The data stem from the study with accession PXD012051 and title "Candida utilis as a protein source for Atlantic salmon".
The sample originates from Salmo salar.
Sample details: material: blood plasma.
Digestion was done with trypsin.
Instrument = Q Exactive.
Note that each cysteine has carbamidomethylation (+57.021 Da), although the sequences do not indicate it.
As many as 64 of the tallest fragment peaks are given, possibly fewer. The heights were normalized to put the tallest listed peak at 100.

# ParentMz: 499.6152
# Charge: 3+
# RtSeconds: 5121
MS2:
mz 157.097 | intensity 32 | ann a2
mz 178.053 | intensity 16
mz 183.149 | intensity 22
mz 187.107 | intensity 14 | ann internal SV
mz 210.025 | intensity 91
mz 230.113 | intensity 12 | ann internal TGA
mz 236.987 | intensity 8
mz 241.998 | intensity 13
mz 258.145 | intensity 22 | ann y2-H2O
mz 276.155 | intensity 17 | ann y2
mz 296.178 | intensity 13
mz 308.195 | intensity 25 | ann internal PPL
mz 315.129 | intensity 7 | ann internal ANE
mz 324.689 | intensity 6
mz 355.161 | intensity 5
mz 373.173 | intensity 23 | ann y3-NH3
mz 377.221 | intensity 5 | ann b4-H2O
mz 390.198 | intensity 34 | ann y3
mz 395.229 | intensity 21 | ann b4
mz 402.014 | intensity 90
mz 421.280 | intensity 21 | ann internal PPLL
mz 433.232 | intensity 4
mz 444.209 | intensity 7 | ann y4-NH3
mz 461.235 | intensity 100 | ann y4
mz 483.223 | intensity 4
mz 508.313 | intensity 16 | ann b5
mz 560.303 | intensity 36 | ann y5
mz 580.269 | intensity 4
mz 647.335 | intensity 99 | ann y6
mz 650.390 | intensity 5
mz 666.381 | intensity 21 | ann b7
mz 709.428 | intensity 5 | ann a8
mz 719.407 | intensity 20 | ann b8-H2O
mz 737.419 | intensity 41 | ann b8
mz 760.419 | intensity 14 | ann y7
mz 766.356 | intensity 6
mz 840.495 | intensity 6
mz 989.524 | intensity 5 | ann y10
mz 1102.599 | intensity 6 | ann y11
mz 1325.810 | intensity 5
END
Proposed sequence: SPPLLTGALSVANEK (confidence 0.99)
Mods: none
Formula: C66H113N17O22
Calculated mass: 1495.8246 Da
Precursor error: -0.6 ppm
Matched intensity: 67%
Bond coverage: 9 of 14
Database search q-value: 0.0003
From protein: Ependymin (EPD, B9ELZ0)
Location: 24-38
Species: Salmo salar